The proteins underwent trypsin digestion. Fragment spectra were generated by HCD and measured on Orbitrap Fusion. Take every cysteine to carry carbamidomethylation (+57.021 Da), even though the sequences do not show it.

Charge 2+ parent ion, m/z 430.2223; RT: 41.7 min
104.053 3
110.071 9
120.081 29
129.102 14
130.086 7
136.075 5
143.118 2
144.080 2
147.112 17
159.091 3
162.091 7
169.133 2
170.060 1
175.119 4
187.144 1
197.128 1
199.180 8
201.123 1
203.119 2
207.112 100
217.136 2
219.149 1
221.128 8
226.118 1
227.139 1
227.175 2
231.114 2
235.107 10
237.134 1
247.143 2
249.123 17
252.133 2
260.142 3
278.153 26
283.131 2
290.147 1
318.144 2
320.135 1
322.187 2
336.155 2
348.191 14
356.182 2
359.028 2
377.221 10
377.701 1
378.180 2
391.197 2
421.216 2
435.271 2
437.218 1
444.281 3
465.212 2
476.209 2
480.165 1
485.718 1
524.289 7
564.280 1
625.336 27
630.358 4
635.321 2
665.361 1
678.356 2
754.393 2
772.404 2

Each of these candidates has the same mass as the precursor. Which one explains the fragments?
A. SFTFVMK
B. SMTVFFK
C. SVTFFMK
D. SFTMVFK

It is A, SFTFVMK. Looking at matched b and y ions, we get 8 for A, 2 for B, 3 for C and 6 for D.

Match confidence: very high, 99%
Fragment assignments: 207.112 -> a2, 120.081 -> Imm-F, 625.336 -> y5, 278.153 -> y2, 147.112 -> y1, 249.123 -> internal-FT, 348.191 -> internal-TFV, 129.102 -> y1-H2O, 235.107 -> b2, 377.221 -> y3, 221.128 -> internal-FT-CO, 130.086 -> y1-NH3, 524.289 -> y4, 260.142 -> y2-H2O, 104.053 -> Imm-M, 247.143 -> internal-FV, 231.114 -> internal-VM, 421.216 -> precursor-H2O++, 318.144 -> b3-H2O, 772.404 -> y6, 465.212 -> b4-H2O, 754.393 -> y6-H2O, 336.155 -> b3, 203.119 -> internal-VM-CO, 564.280 -> b5-H2O, 377.701 -> y6-H2O++, 219.149 -> internal-FV-CO